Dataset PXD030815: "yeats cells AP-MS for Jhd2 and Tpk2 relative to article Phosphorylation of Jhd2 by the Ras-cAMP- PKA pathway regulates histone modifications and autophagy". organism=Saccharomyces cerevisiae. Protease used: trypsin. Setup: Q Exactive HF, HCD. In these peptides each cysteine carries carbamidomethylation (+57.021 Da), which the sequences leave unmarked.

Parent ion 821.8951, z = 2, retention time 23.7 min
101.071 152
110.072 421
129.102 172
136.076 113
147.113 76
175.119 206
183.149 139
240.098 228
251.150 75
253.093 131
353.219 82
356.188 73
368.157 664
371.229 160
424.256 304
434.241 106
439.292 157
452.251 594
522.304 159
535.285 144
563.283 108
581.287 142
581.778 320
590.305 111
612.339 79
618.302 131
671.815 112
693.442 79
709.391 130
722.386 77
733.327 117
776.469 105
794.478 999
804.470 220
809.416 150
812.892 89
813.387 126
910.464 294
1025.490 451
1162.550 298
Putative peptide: [Gln->pyro-Glu]-QQQLHDTSAEAYLR
How sure: high, 99%
Modifications: cyclisation to pyroglutamate on the N-terminus
Formula: C70H107N21O25
Precursor mass error: +0.6 ppm
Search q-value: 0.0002
Protein match: t-SNARE affecting a late Golgi compartment protein 2 (TLG2, Q08144)
Residues: 235-248
Neutral mass: 1641.776 Da
Stretches of unproven order: Q1-Q2, A9-E10, A11-L13
Annotated peaks:
  101.071 imm(Q)
  110.072 imm(H)
  136.076 imm(Y)
  175.119 y_1+
  240.098 b_2+
  251.150 LH internal
  253.093 HD internal
  368.157 b_3+
  434.241 y_3-NH3+
  522.304 y_4+
  581.778 y_10++
  590.305 a_5+
  618.302 b_5+
  722.386 y_6+
  733.327 b_6+
  809.416 y_7+
  812.892 parent-H2O++
  813.387 parent-NH3++
  910.464 y_8+
  1025.490 y_9+
  1162.550 y_10+